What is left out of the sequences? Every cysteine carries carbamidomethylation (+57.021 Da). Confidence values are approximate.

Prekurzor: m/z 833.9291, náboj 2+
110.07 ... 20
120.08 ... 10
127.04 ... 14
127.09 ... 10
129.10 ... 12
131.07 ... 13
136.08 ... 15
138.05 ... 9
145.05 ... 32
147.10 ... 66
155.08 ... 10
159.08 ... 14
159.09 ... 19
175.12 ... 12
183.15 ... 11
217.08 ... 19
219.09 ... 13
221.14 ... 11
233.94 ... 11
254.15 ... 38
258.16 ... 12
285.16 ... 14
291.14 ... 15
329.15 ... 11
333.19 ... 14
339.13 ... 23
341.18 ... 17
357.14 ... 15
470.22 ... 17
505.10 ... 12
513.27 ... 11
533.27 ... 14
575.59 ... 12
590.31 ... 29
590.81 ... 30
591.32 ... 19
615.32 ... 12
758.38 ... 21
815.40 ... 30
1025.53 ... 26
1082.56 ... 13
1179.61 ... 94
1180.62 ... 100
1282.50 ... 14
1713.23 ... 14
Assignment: ASISEPGPLGPQAEWK
Conf.: very high
Chemical formula: C75H115N19O24
Calculated mass: 1665.8362 Da
Matched intensity: 54%
Bond coverage: 8 of 15
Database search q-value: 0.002
Fragment matches:
110.07 ... 20 ?
120.08 ... 10 ?
127.04 ... 14 ?
127.09 ... 10 ?
129.10 ... 12 y1-H2O
131.07 ... 13 ?
136.08 ... 15 ?
138.05 ... 9 ?
145.05 ... 32 ?
147.10 ... 66 ?
155.08 ... 10 ?
159.08 ... 14 b2
159.09 ... 19 immonium W
175.12 ... 12 ?
183.15 ... 11 ?
217.08 ... 19 ?
219.09 ... 13 ?
221.14 ... 11 ?
233.94 ... 11 ?
254.15 ... 38 b3-H2O
258.16 ... 12 ?
285.16 ... 14 ?
291.14 ... 15 ?
329.15 ... 11 internal QAE
333.19 ... 14 y2
339.13 ... 23 ?
341.18 ... 17 b4-H2O
357.14 ... 15 ?
470.22 ... 17 b5-H2O
505.10 ... 12 ?
513.27 ... 11 y9²⁺
533.27 ... 14 y4
575.59 ... 12 ?
590.31 ... 29 y11²⁺
590.81 ... 30 y11²⁺+i
591.32 ... 19 ?
615.32 ... 12 ?
758.38 ... 21 y6
815.40 ... 30 y7
1025.53 ... 26 y9
1082.56 ... 13 y10
1179.61 ... 94 y11
1180.62 ... 100 y11+i
1282.50 ... 14 ?
1713.23 ... 14 ?

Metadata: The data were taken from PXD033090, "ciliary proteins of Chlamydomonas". Derived from Chlamydomonas reinhardtii. Cilia isolated by pH shock deciliation and sucrose gradient; RIPA lysis, acetone precipitation, reduction/alkylation, trypsin digestion in SDC; nano-LC C18 (EASY-nLC1200) on Q Exactive HF-X, DDA top 20 HCD; label-free quantification. Sample conditions: strain: 21gr (CC-1690, mt+); genotype: wild type; material: cilia. Digestion was done with trypsin. Ion dissociation was performed by HCD.